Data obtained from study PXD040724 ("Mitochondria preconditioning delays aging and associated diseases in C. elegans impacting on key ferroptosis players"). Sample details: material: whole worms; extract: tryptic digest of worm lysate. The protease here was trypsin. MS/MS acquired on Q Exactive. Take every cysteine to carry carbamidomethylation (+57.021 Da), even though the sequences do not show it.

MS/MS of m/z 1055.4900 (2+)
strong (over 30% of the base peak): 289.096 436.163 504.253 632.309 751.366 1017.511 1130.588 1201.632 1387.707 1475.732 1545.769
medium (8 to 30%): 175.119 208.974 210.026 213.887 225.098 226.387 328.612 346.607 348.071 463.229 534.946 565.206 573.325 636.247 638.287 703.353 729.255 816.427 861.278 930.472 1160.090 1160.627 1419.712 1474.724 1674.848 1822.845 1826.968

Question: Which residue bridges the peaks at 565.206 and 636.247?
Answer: The interval measures 71.041 and matches alanine (A), residue mass 71.037.

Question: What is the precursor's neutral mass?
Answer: 2108.965 Da, obtained as 2 × (m/z − 1.00728).

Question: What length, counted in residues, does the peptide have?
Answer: It has 19 residues.

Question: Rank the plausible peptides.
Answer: CQFEASWALSNLAQGGTNR
ID confidence: high
Other possibilities: none close

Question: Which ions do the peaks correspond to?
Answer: [(175.119, "y1"), (289.096, "b2"), (436.163, "b3"), (504.253, "y5"), (565.206, "b4"), (632.309, "y6"), (636.247, "b5"), (703.353, "y7"), (816.427, "y8"), (930.472, "y9"), (1017.511, "y10"), (1130.588, "y11"), (1201.632, "y12"), (1387.707, "y13"), (1474.724, "y14"), (1545.769, "y15")]

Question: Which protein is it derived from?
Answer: Importin subunit alpha-2 (ima-2, P91276), residues 403 to 421.